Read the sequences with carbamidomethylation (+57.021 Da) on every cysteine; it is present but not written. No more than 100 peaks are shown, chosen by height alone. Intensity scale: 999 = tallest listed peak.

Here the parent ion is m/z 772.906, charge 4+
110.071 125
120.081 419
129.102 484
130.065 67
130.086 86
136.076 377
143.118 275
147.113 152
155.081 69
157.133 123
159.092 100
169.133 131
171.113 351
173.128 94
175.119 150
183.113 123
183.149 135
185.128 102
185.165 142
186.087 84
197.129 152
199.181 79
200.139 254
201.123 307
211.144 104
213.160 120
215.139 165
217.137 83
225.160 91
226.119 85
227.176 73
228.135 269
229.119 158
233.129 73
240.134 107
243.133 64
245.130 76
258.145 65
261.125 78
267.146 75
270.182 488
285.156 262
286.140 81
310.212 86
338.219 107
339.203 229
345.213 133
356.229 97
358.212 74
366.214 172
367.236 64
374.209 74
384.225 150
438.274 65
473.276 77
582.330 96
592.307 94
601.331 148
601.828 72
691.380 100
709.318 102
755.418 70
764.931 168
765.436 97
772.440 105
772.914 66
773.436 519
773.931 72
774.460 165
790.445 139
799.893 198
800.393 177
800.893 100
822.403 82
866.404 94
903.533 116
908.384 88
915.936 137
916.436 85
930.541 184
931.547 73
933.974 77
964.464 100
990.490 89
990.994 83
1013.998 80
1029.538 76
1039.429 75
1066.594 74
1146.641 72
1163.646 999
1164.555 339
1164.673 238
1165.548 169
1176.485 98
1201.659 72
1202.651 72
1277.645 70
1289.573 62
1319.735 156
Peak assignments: y1 +R 175.119, y8 908.384, y9 +M 1039.429, y10 +H 1176.485, y11 +L 1289.573, y14++ +PLV 799.893, y18++ 990.490, b2 +AV 171.113, b4-H2O 367.236, b5-H2O 438.274, a2 143.118, H immonium 110.071, y14++ isotope 800.393, y14++ 2nd isotope 800.893, y18++ isotope 990.994
Putative peptide: AVLTAIGQANGLNGPLPLVLHMGSCVDNTR
ID confidence: 90%
Could also be: none in contention
Formula: C132H222N40O41S2
Intensity explained: 14%
Precursor neutral mass: 3087.595 Da

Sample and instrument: Enzymatic digestion was performed using trypsin. These are HCD spectra acquired on Orbitrap Exploris 480.